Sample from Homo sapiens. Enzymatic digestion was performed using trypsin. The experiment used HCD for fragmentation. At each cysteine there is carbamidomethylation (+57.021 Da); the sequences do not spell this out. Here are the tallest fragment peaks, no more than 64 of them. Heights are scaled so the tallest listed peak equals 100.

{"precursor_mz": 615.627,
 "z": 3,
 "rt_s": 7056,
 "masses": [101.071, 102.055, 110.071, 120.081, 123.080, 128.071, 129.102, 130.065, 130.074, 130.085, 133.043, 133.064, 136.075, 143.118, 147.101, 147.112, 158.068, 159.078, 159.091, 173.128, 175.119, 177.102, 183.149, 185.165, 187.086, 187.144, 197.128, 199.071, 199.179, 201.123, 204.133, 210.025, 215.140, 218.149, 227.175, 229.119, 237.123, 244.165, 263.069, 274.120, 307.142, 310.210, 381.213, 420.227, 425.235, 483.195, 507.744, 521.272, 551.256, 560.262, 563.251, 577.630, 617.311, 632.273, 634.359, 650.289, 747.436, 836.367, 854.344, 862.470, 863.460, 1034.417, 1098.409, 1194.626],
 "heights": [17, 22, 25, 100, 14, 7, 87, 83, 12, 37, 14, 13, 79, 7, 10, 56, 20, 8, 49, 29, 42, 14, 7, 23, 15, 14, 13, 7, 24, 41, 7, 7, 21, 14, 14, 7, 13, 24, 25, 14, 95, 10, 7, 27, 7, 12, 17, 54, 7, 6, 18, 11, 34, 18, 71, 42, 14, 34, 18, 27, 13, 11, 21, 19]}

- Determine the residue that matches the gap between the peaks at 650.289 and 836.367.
  That is a gap of 186.078, so it matches tryptophan (W) (residue mass 186.079).

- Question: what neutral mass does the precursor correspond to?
  1843.859 Da. Working: subtract the proton mass 1.00728 from the m/z, then multiply by 3.

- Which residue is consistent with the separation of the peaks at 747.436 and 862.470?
  Spacing 115.034 -> aspartate (D), residue mass 115.027.

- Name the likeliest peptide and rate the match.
  ERNYSWM[Oxidation]DIITICK
Estimated probability: 99%

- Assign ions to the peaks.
  a1	102.055
y1-18	129.102
y1-17	130.085
imm(C(cam))	133.043
imm(Y)	136.075
y1	147.112
imm(W)	159.091
internal IT-28	187.144
internal IT-18	197.128
internal II-28	199.179
internal DI-28	201.123
internal IT	215.140
internal II	227.175
internal DI	229.119
internal M[Oxidation]D	263.069
internal SW	274.120
y2	307.142
y3	420.227
b7-18^2+	483.195
y4	521.272
b4	563.251
b5-18	632.273
y5	634.359
b5	650.289
y6	747.436
b6	836.367
y7	862.470
b8	1098.409